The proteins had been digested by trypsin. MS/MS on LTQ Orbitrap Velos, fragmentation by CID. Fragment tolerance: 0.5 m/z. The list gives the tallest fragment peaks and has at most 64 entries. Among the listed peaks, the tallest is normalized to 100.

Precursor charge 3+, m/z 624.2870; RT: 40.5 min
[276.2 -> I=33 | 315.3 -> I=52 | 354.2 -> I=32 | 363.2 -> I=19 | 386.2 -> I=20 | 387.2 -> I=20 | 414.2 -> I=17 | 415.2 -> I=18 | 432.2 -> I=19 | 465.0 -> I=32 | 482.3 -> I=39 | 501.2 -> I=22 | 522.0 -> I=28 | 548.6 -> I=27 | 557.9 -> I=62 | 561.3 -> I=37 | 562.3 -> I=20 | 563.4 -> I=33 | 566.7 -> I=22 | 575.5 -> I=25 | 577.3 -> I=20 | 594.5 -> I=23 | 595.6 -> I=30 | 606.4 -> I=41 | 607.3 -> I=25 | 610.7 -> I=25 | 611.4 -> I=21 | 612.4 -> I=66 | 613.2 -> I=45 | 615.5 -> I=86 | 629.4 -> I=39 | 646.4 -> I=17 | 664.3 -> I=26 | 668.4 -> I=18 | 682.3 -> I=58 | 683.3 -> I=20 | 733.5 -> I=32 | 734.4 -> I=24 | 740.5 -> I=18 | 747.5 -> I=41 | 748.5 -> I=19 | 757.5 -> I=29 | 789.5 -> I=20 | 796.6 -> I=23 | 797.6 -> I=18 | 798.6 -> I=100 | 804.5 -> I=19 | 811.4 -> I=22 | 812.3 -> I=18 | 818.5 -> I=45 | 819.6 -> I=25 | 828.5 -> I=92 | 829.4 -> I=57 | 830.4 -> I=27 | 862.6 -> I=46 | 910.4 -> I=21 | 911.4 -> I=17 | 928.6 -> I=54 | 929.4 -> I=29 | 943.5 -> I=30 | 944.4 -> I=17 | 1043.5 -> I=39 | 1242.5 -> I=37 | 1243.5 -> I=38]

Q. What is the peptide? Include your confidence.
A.
#1 SQSESYFVDAQPQQKE: very strong, 99%

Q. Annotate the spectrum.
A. 276.2: y2, 315.3: y5²⁺, 386.2: y3-H2O, 414.2: b4-H2O, 415.2: b4-NH3 or b7²⁺, 432.2: b4, 465.0: b8²⁺, 501.2: b5-H2O, 522.0: y9²⁺, 557.9: b10²⁺, 595.6: y10²⁺, 611.4: y5-H2O, 629.4: y5, 664.3: b6-H2O, 682.3: b6, 683.3: b6 iso1, 757.5: y6, 789.5: b14-H2O²⁺, 798.6: b14²⁺, 811.4: y7-NH3 or b7-H2O, 828.5: y7 or y14²⁺, 862.6: b15²⁺, 910.4: b8-H2O, 928.6: b8, 929.4: b8 iso1, 943.5: y8, 944.4: y8 iso1, 1043.5: b9, 1242.5: b11